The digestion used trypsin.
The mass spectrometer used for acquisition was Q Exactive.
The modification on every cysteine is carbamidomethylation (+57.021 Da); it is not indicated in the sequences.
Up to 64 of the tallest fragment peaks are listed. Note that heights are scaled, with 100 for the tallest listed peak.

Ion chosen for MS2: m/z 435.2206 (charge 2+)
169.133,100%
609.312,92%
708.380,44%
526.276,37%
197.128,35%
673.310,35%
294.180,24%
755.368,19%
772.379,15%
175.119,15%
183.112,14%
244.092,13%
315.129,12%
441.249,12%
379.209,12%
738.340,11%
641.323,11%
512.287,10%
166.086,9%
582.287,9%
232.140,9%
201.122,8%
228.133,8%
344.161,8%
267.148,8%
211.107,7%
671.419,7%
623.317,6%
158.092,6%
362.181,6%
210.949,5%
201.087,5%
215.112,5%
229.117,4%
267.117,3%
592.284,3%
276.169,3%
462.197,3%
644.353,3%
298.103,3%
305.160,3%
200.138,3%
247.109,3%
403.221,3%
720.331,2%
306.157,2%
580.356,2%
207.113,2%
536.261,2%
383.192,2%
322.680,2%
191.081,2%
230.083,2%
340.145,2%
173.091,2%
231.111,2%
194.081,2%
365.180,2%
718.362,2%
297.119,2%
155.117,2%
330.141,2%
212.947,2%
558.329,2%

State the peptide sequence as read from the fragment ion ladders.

The precursor has m/z 435.2206 and charge 2+, which gives a neutral mass of 868.427 Da.

y series, read from the C-terminus, starting from water plus a proton (19.018):
y1 175.119: +156.101 = R
y2 232.140: +57.021 = G
y3 379.209: +147.069 = F
y4 526.276: +147.067 = F
y5 673.310: +147.034 = M(+15.99)
y6 772.379: +99.069 = V
From the last y ion up to MH+: 97.05 = P

Starting from a proton (1.007), the b series reads from the N-terminus:
b2 197.128: +196.121 = maybe P + V; order not shown
b3 344.161: +147.033 = M(+15.99)

With a calculated mass of 868.427 Da, PVM(ox)FFGR is the matched peptide.

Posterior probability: 99%
Marked peaks:
175.119  y1 +R
232.140  y2 +G
379.209  y3 +F
526.276  y4 +F
673.310  y5 +M(ox)
772.379  y6 +V
197.128  b2 +PV
344.161  b3 +M(ox)
158.092  y1-NH3
215.112  y2-NH3
362.181  y3-NH3
609.312  y5-CH4SO
708.380  y6-CH4SO
169.133  a2
403.221  parent-CH4SO^2
247.109  VM(ox) internal